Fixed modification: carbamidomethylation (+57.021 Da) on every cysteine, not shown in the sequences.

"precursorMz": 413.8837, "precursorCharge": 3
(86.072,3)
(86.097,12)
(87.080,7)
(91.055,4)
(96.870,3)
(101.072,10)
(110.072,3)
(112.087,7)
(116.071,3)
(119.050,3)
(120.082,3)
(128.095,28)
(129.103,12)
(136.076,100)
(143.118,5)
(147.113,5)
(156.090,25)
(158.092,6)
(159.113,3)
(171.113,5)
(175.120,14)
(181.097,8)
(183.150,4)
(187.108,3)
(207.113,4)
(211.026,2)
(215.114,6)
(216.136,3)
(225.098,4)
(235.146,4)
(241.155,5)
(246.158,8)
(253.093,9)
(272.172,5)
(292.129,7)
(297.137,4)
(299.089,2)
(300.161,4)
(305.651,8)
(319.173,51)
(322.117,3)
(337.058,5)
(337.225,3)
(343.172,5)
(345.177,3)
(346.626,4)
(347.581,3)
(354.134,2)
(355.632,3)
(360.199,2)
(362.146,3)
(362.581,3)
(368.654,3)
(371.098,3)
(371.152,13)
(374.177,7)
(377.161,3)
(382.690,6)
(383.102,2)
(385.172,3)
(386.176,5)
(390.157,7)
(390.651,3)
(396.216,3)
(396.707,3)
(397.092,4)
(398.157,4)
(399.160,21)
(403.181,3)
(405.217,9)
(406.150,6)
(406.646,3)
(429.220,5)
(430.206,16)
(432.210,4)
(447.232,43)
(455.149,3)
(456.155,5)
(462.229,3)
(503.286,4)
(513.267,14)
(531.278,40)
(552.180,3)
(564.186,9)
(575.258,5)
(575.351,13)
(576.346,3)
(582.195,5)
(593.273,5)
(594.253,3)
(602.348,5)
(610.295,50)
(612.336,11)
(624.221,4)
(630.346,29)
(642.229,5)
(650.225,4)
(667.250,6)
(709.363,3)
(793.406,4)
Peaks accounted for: 136.076 (imm(Y)); 319.173 (y3); 610.295 (y5); 447.232 (y4); 531.278 (b5); 630.346 (b6); 430.206 (y4-NH3); 175.120 (y1); 513.267 (b5-H2O); 612.336 (b6-H2O); 101.072 (imm(Q)); 305.651 (y5(2+)); 292.129 (internal YQ); 112.087 (imm(R-NH3)); 158.092 (y1-NH3); 215.114 (y4-H2O(2+)); 429.220 (y4-H2O); 602.348 (a6); 593.273 (y5-NH3); 432.210 (b4); 503.286 (a5); 793.406 (b7); 297.137 (y5-NH3(2+)); 709.363 (y6); 403.181 (internal SESV); 159.113 (internal SV-CO); 216.136 (b2); 187.108 (internal SV); 345.177 (b3)
Putative peptide: KSESVVYQGSR
Match confidence: secure
Other possibilities: none
Modifications: none
Elemental formula: C52H86N16O19
Monoisotopic mass: 1238.6255 Da
Share of listed intensity explained: 54%
Bonds covered: 8 of 10
Neutral mass: 1238.629 Da
Order taken from the database: K1-S2, G9-S10

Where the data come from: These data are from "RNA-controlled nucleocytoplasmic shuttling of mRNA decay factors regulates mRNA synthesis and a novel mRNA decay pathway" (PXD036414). Sampled organism(s): Saccharomyces cerevisiae. The study asks how nucleocytoplasmic shuttling of the yeast mRNA decay factor Xrn1, imported by the karyopherin Kap120 through two nuclear localization sequences, controls mRNA synthesis and decay. Proteomics runs profile the interactome of FLAG-tagged Xrn1 purified from yeast. Sample details: treatment: anti-FLAG pull-down (bait Xrn1-FLAG); extract: SDS-PAGE in-gel tryptic digest. The proteins underwent trypsin digestion. For these measurements the instrument was Q Exactive and fragmentation was done by HCD.